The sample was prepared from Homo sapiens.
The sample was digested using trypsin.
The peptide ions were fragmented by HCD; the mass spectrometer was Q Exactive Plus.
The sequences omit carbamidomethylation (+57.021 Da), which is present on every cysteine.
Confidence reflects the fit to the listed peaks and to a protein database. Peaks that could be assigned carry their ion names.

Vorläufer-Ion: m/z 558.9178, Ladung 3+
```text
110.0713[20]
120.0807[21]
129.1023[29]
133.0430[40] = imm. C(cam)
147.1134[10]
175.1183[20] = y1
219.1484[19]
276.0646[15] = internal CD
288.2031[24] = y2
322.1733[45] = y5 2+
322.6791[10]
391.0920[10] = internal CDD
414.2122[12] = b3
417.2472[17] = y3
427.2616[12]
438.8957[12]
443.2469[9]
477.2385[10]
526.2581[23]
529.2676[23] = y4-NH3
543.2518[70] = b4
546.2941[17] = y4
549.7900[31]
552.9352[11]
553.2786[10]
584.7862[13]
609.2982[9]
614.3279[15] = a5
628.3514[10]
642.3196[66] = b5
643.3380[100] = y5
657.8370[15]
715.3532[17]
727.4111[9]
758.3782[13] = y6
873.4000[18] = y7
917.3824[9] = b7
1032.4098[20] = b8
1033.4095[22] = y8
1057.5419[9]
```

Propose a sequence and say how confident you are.
RQEEVCDDPEELR
Posterior probability: 99%

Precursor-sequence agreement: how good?
Computed m/z 558.9178, giving 0.0 ppm error.

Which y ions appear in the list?
y1, y2, y3, y4, y5, y6, y7 and y8.

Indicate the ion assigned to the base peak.
m/z: 643.3380 | Ion: y5 | Description: the last 5 residues (PEELR), charge 1+